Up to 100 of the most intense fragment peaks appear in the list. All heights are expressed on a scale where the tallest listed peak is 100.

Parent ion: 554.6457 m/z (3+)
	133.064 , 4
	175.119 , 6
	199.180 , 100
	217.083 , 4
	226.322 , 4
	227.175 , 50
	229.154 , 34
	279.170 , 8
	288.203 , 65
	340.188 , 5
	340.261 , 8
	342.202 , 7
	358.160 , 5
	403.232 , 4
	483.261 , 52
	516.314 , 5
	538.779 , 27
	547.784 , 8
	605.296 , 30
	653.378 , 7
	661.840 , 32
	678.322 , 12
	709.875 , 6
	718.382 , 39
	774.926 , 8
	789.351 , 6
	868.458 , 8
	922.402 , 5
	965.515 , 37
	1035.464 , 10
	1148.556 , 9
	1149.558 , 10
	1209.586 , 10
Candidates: {"LLLLDEPTNHLDLR": "confident, 99%"}
Molecular formula: C74H124N20O23 | Theoretical neutral mass: 1660.9148 Da | Intensity explained: 84% | Bond coverage: 12 of 13 | Peptide ends: one end was not made by the enzyme | Order not fixed by the main ion series: T8-N9
Marked peaks: y1 175.119 | a2 199.180 | b2 227.175 | y2 288.203 | b3 340.261 | int. LLD 342.202 | int. LDE 358.160 | y3 403.232 | y8^2 483.261 | y4 516.314 | y9-18^2 538.779 | y9^2 547.784 | y10^2 605.296 | y5 653.378 | y11^2 661.840 | int. PTNHLD 678.322 | y12-17^2 709.875 | y12^2 718.382 | y13^2 774.926 | y7 868.458 | y8 965.515 | y10 1209.586

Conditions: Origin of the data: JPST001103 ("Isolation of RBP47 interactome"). organism=Arabidopsis thaliana. The sample: material: leaf; extract: anti-GFP immunoprecipitate, on-bead tryptic digest. The sample was digested using trypsin. Recorded on LTQ Orbitrap.